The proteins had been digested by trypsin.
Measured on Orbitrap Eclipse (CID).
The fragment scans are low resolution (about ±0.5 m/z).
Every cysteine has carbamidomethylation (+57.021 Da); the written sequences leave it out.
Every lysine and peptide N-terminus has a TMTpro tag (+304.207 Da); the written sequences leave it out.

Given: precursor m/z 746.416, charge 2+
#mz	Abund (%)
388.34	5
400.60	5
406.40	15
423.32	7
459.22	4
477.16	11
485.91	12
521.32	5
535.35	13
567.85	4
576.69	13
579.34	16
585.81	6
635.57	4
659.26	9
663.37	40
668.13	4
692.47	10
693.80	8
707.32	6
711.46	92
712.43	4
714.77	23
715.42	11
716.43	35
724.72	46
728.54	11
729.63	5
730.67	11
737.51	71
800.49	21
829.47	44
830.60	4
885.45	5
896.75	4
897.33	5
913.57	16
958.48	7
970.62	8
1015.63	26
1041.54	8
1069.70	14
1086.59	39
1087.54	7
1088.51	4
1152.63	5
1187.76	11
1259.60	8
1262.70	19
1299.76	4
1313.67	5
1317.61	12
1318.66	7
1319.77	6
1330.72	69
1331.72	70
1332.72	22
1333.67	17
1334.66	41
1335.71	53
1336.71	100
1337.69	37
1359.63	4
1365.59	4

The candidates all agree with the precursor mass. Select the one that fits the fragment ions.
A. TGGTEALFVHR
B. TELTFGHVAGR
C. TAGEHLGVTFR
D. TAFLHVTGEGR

Selected: C, TAGEHLGVTFR. Tally of matched b and y ions: 4 for A, 6 for B, 20 for C and 7 for D.

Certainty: 99%
Identified fragments: 423.32: y3, 579.34: y5, 692.47: y6, 829.47: y7, 958.48: y8, 1015.63: y9, 1086.59: y10, 406.40: b1, 663.37: b4, 800.49: b5, 913.57: b6, 970.62: b7, 485.91: b7^2+, 1069.70: b8, 459.22: b2-H2O, 1152.63: b9-H2O, 1299.76: b10-H2O, 635.57: a4, 737.51: prec-H2O^2+, 830.60: y7 isotope, 1087.54: y10 isotope